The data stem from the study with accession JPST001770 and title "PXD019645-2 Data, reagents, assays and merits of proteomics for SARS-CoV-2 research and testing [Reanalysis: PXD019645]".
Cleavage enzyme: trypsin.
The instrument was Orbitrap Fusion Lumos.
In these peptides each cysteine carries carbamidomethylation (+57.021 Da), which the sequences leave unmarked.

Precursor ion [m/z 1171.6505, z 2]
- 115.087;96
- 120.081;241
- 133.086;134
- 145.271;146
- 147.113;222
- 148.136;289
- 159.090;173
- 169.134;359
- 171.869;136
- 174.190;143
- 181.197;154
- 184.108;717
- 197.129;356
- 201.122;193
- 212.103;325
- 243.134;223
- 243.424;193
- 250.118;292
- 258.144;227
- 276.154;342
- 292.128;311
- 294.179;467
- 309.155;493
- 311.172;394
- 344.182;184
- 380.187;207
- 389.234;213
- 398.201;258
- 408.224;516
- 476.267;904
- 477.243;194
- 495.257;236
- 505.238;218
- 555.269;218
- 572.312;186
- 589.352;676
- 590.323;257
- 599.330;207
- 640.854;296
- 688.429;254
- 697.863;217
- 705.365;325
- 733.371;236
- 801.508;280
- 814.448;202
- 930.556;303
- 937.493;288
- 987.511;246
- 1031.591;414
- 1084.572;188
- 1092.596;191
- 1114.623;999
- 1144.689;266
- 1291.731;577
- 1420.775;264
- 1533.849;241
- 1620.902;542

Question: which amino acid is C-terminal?
K = lysine.

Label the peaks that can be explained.
120.081: F immonium
147.113: y(1)
169.134: PV-CO internal
184.108: a(2)
197.129: PV internal
201.122: SL internal
212.103: b(2)
243.134: LE internal
258.144: y(2)-H2O
276.154: y(2)
292.128: b(3)-NH3
294.179: PPV internal
309.155: b(3)
311.172: PVN internal
344.182: LTE internal
389.234: y(3)
398.201: PVNS internal
408.224: b(4)
476.267: y(4)
495.257: PPVNS internal
505.238: b(5)-NH3
589.352: y(5)
688.429: y(6)
705.365: b(7)-NH3
801.508: y(7)
930.556: y(8)
1031.591: y(9)
1114.623: y(20)^2+
1144.689: y(10)
1291.731: y(11)
1420.775: y(12)
1533.849: y(13)
1620.902: y(14)

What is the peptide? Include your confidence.
NPPVNSLSLEFLTELVISLEK
ID confidence: 0.99

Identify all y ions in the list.
y1, y2, y3, y4, y5, y6, y7, y8, y9, y10, y11, y12, y13, y14 and y20.

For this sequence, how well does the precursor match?
Error in ppm: +3.6 (calculated m/z 1171.6463).

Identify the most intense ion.
You are looking at y(20)^2+ at m/z 1114.623, which corresponds to the last 20 residues (PPVNSLSLEFLTELVISLEK), charge 2+.

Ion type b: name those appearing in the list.
b2, b3 and b4.